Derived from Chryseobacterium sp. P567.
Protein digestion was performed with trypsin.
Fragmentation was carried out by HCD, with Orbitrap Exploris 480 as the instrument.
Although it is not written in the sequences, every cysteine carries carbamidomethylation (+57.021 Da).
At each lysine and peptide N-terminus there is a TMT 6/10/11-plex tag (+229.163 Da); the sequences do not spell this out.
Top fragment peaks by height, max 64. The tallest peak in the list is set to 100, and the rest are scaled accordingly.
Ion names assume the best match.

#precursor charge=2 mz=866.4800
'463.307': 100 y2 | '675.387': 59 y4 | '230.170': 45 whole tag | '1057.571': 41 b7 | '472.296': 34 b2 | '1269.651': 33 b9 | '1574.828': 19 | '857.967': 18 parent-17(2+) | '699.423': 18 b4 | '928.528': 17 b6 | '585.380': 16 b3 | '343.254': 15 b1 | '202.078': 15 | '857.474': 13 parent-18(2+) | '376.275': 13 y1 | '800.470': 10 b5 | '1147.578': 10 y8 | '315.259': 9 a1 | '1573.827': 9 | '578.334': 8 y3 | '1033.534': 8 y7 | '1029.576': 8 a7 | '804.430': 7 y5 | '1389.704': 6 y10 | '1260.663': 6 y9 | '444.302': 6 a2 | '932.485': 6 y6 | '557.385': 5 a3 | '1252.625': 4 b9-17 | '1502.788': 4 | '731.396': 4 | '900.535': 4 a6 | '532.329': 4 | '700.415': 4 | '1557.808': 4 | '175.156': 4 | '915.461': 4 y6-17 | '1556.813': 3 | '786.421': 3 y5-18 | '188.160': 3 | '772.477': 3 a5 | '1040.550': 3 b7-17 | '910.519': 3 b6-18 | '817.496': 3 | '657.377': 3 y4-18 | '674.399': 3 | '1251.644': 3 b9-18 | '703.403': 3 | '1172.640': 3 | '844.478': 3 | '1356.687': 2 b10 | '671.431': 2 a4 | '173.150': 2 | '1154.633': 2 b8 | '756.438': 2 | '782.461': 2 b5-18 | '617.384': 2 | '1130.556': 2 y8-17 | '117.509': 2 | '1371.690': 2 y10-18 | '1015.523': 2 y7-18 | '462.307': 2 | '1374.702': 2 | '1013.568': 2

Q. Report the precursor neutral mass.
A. By the relation M = (m/z − 1.00728) × 2, M is 1730.945 Da.

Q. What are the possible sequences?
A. LELNTQEPN[+0.9840]SK 99%

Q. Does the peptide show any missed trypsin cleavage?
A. The peptide contains none.

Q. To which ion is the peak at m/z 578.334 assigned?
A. m/z: 578.334 | Ion: y3 | Description: the last 3 residues (NSK), charge 1+